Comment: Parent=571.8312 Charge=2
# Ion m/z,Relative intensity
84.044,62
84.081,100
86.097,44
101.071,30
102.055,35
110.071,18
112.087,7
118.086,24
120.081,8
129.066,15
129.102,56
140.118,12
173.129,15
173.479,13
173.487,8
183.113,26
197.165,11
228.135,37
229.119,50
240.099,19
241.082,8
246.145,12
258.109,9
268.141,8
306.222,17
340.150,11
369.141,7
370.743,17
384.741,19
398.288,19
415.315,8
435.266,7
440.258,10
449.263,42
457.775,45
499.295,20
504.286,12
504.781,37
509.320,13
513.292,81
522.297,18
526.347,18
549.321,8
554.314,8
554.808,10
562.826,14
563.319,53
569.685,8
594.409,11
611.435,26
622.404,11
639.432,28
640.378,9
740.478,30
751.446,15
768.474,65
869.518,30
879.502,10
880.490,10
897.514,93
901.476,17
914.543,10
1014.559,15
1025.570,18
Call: KLRQLEEQV
P(correct): 0.99
PTMs: none
Chemical formula: C49H87N15O16
Calculated monoisotopic mass: 1141.6455 Da
Precursor error: +2.0 ppm
Intensity explained: 73%
Cleavages seen: 8 of 8
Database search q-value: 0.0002
Protein: KN motif and ankyrin repeat domain-containing protein 2 (KANK2, Q63ZY3)
Protein's organism: Homo sapiens
Stretches of unproven order: none
Fragment ions:
immonium E-H2O	84.044
immonium K-NH3	84.081
immonium L/I	86.097
immonium Q	101.071
immonium E	102.055
immonium R-NH3	112.087
y1+	118.086
y2-H2O+	228.135
y2-NH3+	229.119
internal EQ-H2O	240.099
y2+	246.145
internal EQ	258.109
b6++	384.741
b3+	398.288
b7-H2O++	440.258
b7++	449.263
b8-H2O++	504.286
b8-NH3++	504.781
b4-NH3+	509.320
b8++	513.292
b4+	526.347
p-H2O++	562.826
p-NH3++	563.319
a5+	611.435
b5-NH3+	622.404
b5+	639.432
a6+	740.478
b6-NH3+	751.446
b6+	768.474
a7+	869.518
b7-H2O+	879.502
b7-NH3+	880.490
b7+	897.514
y7+	901.476
y8+	1014.559
b8+	1025.570

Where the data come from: Material from Homo sapiens was analysed. The sample: run type: fraction series; strain: SK-N-MC expressing HLA-A*02:01; material: cells; health: Ewing sarcoma; treatment: interferon gamma; dose: 100 IU/mL; time: 24 h; extract: HLA class I peptides (bb7.2 immunoprecipitation); fraction: 4. Enzyme field: none; sample not digested. Acquisition: HCD on Orbitrap Fusion.